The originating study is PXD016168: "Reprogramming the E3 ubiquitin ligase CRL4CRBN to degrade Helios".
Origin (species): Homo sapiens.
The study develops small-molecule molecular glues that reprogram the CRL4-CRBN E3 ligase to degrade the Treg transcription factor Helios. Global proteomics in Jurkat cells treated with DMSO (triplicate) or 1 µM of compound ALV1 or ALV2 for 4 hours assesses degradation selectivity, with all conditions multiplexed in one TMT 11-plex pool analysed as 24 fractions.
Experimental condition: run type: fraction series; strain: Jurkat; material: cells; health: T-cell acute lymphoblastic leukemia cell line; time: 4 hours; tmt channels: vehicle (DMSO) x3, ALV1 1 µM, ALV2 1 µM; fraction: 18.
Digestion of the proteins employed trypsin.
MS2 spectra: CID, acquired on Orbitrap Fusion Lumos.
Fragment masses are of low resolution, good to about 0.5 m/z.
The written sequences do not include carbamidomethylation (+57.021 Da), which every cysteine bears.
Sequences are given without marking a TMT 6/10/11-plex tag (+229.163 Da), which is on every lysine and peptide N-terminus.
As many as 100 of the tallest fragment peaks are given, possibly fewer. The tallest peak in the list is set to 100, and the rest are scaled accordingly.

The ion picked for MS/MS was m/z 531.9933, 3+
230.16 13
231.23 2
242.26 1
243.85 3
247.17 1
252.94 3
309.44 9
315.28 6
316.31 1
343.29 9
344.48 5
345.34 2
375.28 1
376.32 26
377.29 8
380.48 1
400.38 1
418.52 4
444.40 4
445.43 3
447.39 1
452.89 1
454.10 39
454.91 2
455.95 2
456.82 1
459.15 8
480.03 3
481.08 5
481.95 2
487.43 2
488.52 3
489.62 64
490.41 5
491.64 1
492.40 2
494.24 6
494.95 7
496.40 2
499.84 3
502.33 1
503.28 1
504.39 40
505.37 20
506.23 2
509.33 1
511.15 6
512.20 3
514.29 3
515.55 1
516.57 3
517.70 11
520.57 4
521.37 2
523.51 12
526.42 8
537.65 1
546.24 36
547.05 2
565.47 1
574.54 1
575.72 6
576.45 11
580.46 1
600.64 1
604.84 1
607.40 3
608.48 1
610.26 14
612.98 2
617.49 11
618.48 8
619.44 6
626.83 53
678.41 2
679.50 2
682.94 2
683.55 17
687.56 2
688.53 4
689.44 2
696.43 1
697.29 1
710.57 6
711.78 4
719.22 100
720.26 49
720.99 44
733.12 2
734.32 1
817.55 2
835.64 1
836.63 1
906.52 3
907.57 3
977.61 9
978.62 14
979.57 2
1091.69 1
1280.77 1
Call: KTECIQK, possible; or KTECLQK, possible
Measured neutral mass: 1592.958 Da
Explained peaks (best match): {"y1 +K": 376.32, "y2 +Q": 504.39, "y3 +I": 617.49, "y3^2+": 309.44, "y5 +EC": 906.52, "y5^2+": 454.10, "b2 +KT": 688.53, "b3 +E": 817.55, "b4 +C": 977.61, "b4^2+": 489.62, "b5^2+ +I": 546.24, "b6^2+ +Q": 610.26, "y2-NH3": 487.43, "y1 M+1": 377.29}